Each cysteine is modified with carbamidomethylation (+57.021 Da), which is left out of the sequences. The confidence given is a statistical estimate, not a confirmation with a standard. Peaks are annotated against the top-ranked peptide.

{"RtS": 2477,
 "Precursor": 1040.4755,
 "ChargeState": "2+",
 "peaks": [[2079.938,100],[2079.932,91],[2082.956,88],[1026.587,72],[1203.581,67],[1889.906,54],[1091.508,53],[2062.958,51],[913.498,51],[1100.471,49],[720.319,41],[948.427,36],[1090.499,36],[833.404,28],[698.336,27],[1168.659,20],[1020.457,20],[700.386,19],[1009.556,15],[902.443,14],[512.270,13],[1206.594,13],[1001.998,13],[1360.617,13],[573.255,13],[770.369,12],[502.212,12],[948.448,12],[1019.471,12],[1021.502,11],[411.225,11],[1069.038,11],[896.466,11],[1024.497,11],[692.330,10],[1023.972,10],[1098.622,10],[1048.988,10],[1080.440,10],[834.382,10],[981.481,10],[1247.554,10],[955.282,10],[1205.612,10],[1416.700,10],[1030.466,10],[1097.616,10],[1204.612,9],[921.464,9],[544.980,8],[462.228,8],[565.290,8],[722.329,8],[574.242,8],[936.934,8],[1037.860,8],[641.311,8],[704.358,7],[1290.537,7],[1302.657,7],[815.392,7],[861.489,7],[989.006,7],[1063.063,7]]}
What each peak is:
411.225	y3 +TYK
512.270	y4 +T
641.311	y5 +E
698.336	y6 +G
1100.471	y10
1247.554	y11 +F
1360.617	y12 +L
502.212	b5
573.255	b6 +A
720.319	b7 +F
833.404	b8 +L
815.392	b8-18
2079.938	precursor
Ranked matches:
1) TAAEEAFLFDSEAGETTYK: secure
PTMs: none | Precursor error: +2.1 ppm | Matched intensity: 24% | Protein: TonB-dependent outer membrane receptor (CCNA_01155, A0A0H3C8S1) | Location: 511-529 | Organism: Caulobacter vibrioides | Precursor neutral mass: 2078.936 Da | Termini: one end was not made by the enzyme

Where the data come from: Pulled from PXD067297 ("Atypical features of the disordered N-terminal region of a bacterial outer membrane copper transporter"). Organism(s): Caulobacter vibrioides NA1000. Recorded for this sample: strain: NA1000; medium: PYE. The protein sample was treated with trypsin for digestion. Instrument: timsTOF Pro.